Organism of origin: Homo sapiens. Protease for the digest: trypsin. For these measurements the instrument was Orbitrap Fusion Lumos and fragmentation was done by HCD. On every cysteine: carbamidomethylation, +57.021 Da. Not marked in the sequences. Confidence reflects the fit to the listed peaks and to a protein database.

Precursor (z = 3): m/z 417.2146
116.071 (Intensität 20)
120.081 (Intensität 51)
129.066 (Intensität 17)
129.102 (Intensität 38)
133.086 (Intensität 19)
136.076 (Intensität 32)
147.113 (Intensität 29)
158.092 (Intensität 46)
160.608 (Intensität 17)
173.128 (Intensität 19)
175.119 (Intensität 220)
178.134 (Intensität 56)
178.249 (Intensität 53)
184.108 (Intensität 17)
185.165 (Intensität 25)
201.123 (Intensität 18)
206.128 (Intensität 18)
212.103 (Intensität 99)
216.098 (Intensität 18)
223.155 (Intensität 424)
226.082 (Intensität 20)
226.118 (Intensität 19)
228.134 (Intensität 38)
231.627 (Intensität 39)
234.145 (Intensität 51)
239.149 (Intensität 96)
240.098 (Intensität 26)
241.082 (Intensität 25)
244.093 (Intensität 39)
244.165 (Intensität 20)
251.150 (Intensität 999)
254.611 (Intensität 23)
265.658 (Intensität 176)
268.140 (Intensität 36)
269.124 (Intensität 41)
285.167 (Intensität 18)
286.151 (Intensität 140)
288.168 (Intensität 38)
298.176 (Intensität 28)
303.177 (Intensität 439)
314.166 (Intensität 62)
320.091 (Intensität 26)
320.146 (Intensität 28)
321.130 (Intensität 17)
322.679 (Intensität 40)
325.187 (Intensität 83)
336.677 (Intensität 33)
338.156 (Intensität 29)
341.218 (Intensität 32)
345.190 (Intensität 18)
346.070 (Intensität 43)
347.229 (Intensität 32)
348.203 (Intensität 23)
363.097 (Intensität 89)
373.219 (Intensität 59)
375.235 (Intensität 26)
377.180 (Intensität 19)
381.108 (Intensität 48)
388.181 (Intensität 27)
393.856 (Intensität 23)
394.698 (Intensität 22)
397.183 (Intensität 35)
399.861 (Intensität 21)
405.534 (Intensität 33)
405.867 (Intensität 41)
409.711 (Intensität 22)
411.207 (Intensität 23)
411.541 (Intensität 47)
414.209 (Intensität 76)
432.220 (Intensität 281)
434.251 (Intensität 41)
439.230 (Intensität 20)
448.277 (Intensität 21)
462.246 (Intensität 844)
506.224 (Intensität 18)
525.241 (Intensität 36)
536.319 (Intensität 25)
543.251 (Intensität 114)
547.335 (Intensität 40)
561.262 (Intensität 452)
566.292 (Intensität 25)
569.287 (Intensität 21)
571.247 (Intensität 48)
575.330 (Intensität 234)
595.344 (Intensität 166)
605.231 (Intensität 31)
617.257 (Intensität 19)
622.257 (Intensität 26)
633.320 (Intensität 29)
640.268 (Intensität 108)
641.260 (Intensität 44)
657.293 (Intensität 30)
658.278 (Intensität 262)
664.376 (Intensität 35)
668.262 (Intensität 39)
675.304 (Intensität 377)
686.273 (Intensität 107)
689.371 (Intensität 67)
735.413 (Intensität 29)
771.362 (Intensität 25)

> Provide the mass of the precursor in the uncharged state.
Taking the proton mass 1.00728 off the m/z and then multiplying by 3 gives 1248.622 Da.

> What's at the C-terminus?
It is arginine (R).

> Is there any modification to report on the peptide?
None to report.

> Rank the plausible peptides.
1) HLPNLNEEQR - 99%

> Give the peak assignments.
158.092	y1-NH3
175.119	y1
184.108	internal-PN-CO
212.103	internal-PN
216.098	internal-NE-CO
223.155	a2
226.082	internal-NE-H2O
228.134	internal-NL
231.627	b4 2+
244.093	internal-NE
251.150	b2
285.167	y2-H2O
286.151	y2-NH3
288.168	b5 2+
303.177	y2
325.187	internal-LPN
336.677	b6-NH3 2+
338.156	y5 2+
345.190	b6 2+
348.203	b3
394.698	y6 2+
409.711	b7 2+
411.207	parent-H2O 3+
411.541	parent-NH3 3+
414.209	y3-H2O
432.220	y3
434.251	a4
439.230	internal-PNLN
462.246	b4
543.251	y4-H2O
547.335	a5
561.262	y4
575.330	b5
657.293	y5-H2O
658.278	y5-NH3
675.304	y5
689.371	b6
771.362	y6-NH3

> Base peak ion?
m/z 251.150 is due to b2, that is, the first 2 residues (HL), charge 1+.